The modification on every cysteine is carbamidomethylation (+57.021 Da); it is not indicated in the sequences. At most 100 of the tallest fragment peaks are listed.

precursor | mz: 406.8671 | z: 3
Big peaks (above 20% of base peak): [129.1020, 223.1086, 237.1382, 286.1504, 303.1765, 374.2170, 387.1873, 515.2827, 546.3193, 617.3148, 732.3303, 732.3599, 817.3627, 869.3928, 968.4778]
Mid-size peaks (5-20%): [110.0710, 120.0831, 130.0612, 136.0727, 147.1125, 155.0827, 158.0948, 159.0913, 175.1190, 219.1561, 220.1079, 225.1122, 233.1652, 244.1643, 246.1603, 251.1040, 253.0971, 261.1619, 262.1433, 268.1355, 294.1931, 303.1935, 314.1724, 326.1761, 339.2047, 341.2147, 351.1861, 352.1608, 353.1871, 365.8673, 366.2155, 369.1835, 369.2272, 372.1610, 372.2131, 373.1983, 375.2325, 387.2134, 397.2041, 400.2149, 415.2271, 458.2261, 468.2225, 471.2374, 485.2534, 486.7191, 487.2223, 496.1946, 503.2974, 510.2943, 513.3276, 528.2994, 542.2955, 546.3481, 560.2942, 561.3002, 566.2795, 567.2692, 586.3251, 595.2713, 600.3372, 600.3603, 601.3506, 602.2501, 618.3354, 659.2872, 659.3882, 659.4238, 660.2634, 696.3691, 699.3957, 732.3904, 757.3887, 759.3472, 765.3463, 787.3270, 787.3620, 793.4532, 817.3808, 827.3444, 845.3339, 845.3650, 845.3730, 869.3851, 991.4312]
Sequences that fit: {"SYVHDGWAGAR": "90%"}
Chemical formula: C54H75N17O16; Theoretical neutral mass: 1217.5578 Da; Explained intensity: 47%; From protein: Cytochrome c oxidase polypeptide VIIc (A0A0K0EKL4); Taxon: Strongyloides stercoralis; Order taken from the database: none
Fragment ions: 175.1190 y1, 246.1603 y2, 303.1765 y3, 374.2170 y4, 560.2942 y5, 617.3148 y6, 732.3303 y7, 869.3928 y8, 968.4778 y9, 566.2795 y10²⁺, 251.1040 b2, 487.2223 b4, 602.2501 b5, 659.2872 b6, 845.3650 b7, 158.0948 y1-NH3, 286.1504 y3-NH3, 827.3444 b7-H2O, 223.1086 a2, 817.3627 a7, 352.1608 internal-VHD, 496.1946 internal-HDGW, 110.0710 Imm-H, 159.0913 Imm-W

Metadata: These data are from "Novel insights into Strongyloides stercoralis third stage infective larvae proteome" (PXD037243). Sample: Strongyloides stercoralis. Recorded for this sample: material: infective third-stage larvae (iL3); time: 3 days agar plate culture; extract: RapiGest SF in TEAB lysate, tryptic digest. Digestion protease: trypsin. Instrument used: TripleTOF 5600.